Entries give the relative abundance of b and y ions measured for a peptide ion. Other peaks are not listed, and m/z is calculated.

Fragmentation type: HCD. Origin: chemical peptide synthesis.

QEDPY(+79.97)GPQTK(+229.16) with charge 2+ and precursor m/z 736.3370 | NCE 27
mz=258.108 y=5 annotation=b2
mz=373.135 y=6 annotation=b3
mz=376.276 y=7 annotation=y1
mz=477.323 y=7 annotation=y2
mz=550.273 y=100 annotation=y7^2
mz=605.382 y=1 annotation=y3
mz=607.786 y=20 annotation=y8^2
mz=672.308 y=2 annotation=y9^2
mz=702.435 y=12 annotation=y4
mz=713.218 y=2 annotation=b5
mz=759.456 y=18 annotation=y5
mz=1002.486 y=2 annotation=y6
mz=1099.539 y=19 annotation=y7
mz=1214.566 y=5 annotation=y8

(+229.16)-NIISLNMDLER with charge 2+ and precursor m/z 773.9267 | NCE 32
mz=175.119 y=96 annotation=y1
mz=304.162 y=5 annotation=y2
mz=344.213 y=65 annotation=b1
mz=417.246 y=100 annotation=y3
mz=457.297 y=68 annotation=b2
mz=532.273 y=4 annotation=y4
mz=570.381 y=63 annotation=b3
mz=657.413 y=31 annotation=b4
mz=770.497 y=19 annotation=b5
mz=777.356 y=17 annotation=y6
mz=884.540 y=24 annotation=b6
mz=890.440 y=9 annotation=y7
mz=977.472 y=47 annotation=y8
mz=1015.581 y=12 annotation=b7
mz=1090.556 y=49 annotation=y9
mz=1130.608 y=62 annotation=b8
mz=1203.640 y=26 annotation=y10
mz=1243.692 y=11 annotation=b9
mz=1372.734 y=29 annotation=b10

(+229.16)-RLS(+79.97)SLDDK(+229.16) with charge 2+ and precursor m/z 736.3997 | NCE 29
mz=376.276 y=100 annotation=y1
mz=386.271 y=25 annotation=b1
mz=487.226 y=56 annotation=y6^2
mz=491.303 y=54 annotation=y2
mz=499.355 y=10 annotation=b2
mz=606.330 y=9 annotation=y3
mz=719.414 y=9 annotation=y4
mz=806.446 y=22 annotation=y5
mz=973.444 y=3 annotation=y6
mz=981.497 y=13 annotation=b6
mz=1096.524 y=20 annotation=b7

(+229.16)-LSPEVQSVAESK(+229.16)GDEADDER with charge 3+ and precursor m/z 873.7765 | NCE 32
mz=175.119 y=18 annotation=y1
mz=304.162 y=100 annotation=y2
mz=343.254 y=23 annotation=b1
mz=419.188 y=23 annotation=y3
mz=430.286 y=24 annotation=b2
mz=534.215 y=2 annotation=y4
mz=605.253 y=6 annotation=y5
mz=632.304 y=1 annotation=y9^2
mz=656.382 y=13 annotation=b4
mz=675.820 y=13 annotation=y10^2
mz=734.295 y=20 annotation=y6
mz=740.342 y=2 annotation=y11^2
mz=755.450 y=8 annotation=b5
mz=775.860 y=4 annotation=y12^2
mz=825.394 y=2 annotation=y13^2
mz=849.322 y=1 annotation=y7
mz=857.493 y=8 annotation=b12^2
mz=883.509 y=5 annotation=b6
mz=886.004 y=2 annotation=b13^2
mz=906.344 y=5 annotation=y8
mz=932.940 y=3 annotation=y15^2
mz=943.517 y=25 annotation=b14^2
mz=970.541 y=3 annotation=b7
mz=982.474 y=4 annotation=y16^2
mz=1008.039 y=6 annotation=b15^2
mz=1043.557 y=3 annotation=b16^2
mz=1069.609 y=2 annotation=b8
mz=1095.522 y=13 annotation=y18^2
mz=1101.071 y=13 annotation=b17^2
mz=1139.038 y=11 annotation=y19^2
mz=1140.646 y=2 annotation=b9
mz=1158.584 y=41 annotation=b18^2
mz=1223.105 y=8 annotation=b19^2
mz=1269.689 y=2 annotation=b10
mz=1350.633 y=1 annotation=y10

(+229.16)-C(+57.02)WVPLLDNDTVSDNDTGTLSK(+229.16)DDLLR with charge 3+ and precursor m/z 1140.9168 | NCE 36
mz=175.119 y=19 annotation=y1
mz=288.203 y=3 annotation=y2
mz=390.201 y=39 annotation=b1
mz=401.287 y=33 annotation=y3
mz=494.803 y=1 annotation=y6^2
mz=516.314 y=26 annotation=y4
mz=538.319 y=3 annotation=y7^2
mz=576.280 y=61 annotation=b2
mz=594.861 y=3 annotation=y8^2
mz=631.341 y=4 annotation=y5
mz=673.896 y=7 annotation=y10^2
mz=675.349 y=100 annotation=b3
mz=724.420 y=31 annotation=y11^2
mz=772.401 y=3 annotation=b4
mz=781.933 y=3 annotation=y12^2
mz=838.954 y=21 annotation=y13^2
mz=885.485 y=21 annotation=b5
mz=896.468 y=3 annotation=y14^2
mz=939.984 y=4 annotation=y15^2
mz=988.599 y=3 annotation=y6
mz=989.518 y=1 annotation=y16^2
mz=998.569 y=10 annotation=b6
mz=1040.042 y=11 annotation=y17^2
mz=1075.631 y=7 annotation=y7
mz=1097.555 y=3 annotation=y18^2
mz=1113.596 y=15 annotation=b7
mz=1154.577 y=7 annotation=y19^2
mz=1188.715 y=6 annotation=y8
mz=1227.639 y=3 annotation=b8
mz=1268.632 y=4 annotation=y21^2
mz=1289.763 y=3 annotation=y9
mz=1342.666 y=6 annotation=b9
mz=1346.784 y=8 annotation=y10
mz=1373.701 y=14 annotation=y23^2
mz=1443.714 y=3 annotation=b10
mz=1447.832 y=7 annotation=y11
mz=1676.902 y=3 annotation=y13
mz=1878.961 y=3 annotation=y15

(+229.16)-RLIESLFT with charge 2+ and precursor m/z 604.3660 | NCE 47
mz=120.066 y=24 annotation=y1
mz=267.134 y=18 annotation=y2
mz=371.245 y=100 annotation=b4^2
mz=386.271 y=44 annotation=b1
mz=414.761 y=64 annotation=b5^2
mz=471.303 y=7 annotation=b6^2
mz=499.355 y=13 annotation=b2
mz=612.439 y=16 annotation=b3
mz=741.482 y=86 annotation=b4
mz=828.514 y=72 annotation=b5
mz=941.598 y=10 annotation=b6

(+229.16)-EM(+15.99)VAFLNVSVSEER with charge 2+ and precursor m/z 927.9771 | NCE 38
mz=175.119 y=90 annotation=y1
mz=304.162 y=70 annotation=y2
mz=359.213 y=100 annotation=b1
mz=433.204 y=8 annotation=y3
mz=506.248 y=22 annotation=b2
mz=520.236 y=14 annotation=y4
mz=605.317 y=14 annotation=b3
mz=619.305 y=12 annotation=y5
mz=676.354 y=17 annotation=b4
mz=706.337 y=17 annotation=y6
mz=805.405 y=12 annotation=y7
mz=823.422 y=21 annotation=b5
mz=919.448 y=27 annotation=y8
mz=936.506 y=8 annotation=b6
mz=1032.532 y=21 annotation=y9
mz=1050.549 y=11 annotation=b7
mz=1149.618 y=2 annotation=b8
mz=1179.600 y=24 annotation=y10
mz=1250.638 y=32 annotation=y11
mz=1349.706 y=15 annotation=y12

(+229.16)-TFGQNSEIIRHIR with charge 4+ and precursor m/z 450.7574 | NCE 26
mz=175.119 y=6 annotation=y1
mz=291.185 y=1 annotation=y4^2
mz=331.218 y=32 annotation=b1
mz=341.873 y=2 annotation=y8^3
mz=347.727 y=5 annotation=y5^2
mz=379.888 y=1 annotation=y9^3
mz=404.269 y=17 annotation=y6^2
mz=425.262 y=2 annotation=y3
mz=468.791 y=24 annotation=y7^2
mz=478.286 y=41 annotation=b2
mz=512.307 y=58 annotation=y8^2
mz=535.308 y=38 annotation=b3
mz=569.328 y=100 annotation=y9^2
mz=633.357 y=8 annotation=y10^2
mz=661.868 y=3 annotation=y11^2
mz=663.366 y=19 annotation=b4
mz=777.409 y=2 annotation=b5

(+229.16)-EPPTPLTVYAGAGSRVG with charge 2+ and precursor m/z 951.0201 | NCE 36
mz=175.108 y=1 annotation=y2
mz=359.213 y=100 annotation=b1
mz=456.266 y=16 annotation=b2
mz=475.262 y=4 annotation=y5
mz=603.321 y=10 annotation=y7
mz=624.341 y=5 annotation=y13^2
mz=654.366 y=13 annotation=b4
mz=674.358 y=10 annotation=y8
mz=723.391 y=2 annotation=y15^2
mz=771.917 y=71 annotation=y16^2
mz=837.421 y=16 annotation=y9
mz=863.970 y=4 annotation=b15^2
mz=864.503 y=6 annotation=b6
mz=913.504 y=2 annotation=b16^2
mz=936.490 y=10 annotation=y10
mz=965.551 y=3 annotation=b7
mz=1037.537 y=14 annotation=y11
mz=1064.619 y=2 annotation=b8
mz=1150.621 y=3 annotation=y12
mz=1247.674 y=34 annotation=y13
mz=1348.722 y=7 annotation=y14
mz=1445.775 y=17 annotation=y15
mz=1542.828 y=53 annotation=y16

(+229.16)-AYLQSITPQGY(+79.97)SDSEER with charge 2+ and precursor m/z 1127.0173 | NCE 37
mz=175.119 y=48 annotation=y1
mz=301.207 y=92 annotation=b1
mz=304.162 y=49 annotation=y2
mz=433.204 y=7 annotation=y3
mz=464.271 y=98 annotation=b2
mz=520.236 y=100 annotation=y4
mz=577.355 y=62 annotation=b3
mz=624.232 y=2 annotation=y10^2
mz=635.263 y=6 annotation=y5
mz=705.413 y=61 annotation=b4
mz=722.295 y=7 annotation=y6
mz=792.445 y=58 annotation=b5
mz=905.529 y=28 annotation=b6
mz=965.325 y=3 annotation=y7
mz=1006.577 y=39 annotation=b7
mz=1022.346 y=10 annotation=y8
mz=1231.688 y=3 annotation=b9
mz=1247.458 y=33 annotation=y10
mz=1288.710 y=2 annotation=b10
mz=1348.505 y=14 annotation=y11
mz=1461.589 y=4 annotation=y12
mz=1548.621 y=10 annotation=y13
mz=1733.798 y=1 annotation=b13
mz=1789.764 y=3 annotation=y15
mz=1952.827 y=1 annotation=y16

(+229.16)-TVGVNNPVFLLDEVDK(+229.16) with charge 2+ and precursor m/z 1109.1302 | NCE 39
mz=331.218 y=50 annotation=b1
mz=376.276 y=100 annotation=y1
mz=430.286 y=24 annotation=b2
mz=487.308 y=38 annotation=b3
mz=491.303 y=25 annotation=y2
mz=586.376 y=25 annotation=b4
mz=590.371 y=20 annotation=y3
mz=700.419 y=28 annotation=b5
mz=719.414 y=26 annotation=y4
mz=814.462 y=44 annotation=b6
mz=834.441 y=13 annotation=y5
mz=911.515 y=6 annotation=b7
mz=947.525 y=14 annotation=y6
mz=1010.583 y=10 annotation=b8
mz=1060.609 y=12 annotation=y7
mz=1157.652 y=6 annotation=b9
mz=1207.677 y=12 annotation=y8
mz=1403.798 y=19 annotation=y10
mz=1631.884 y=5 annotation=y12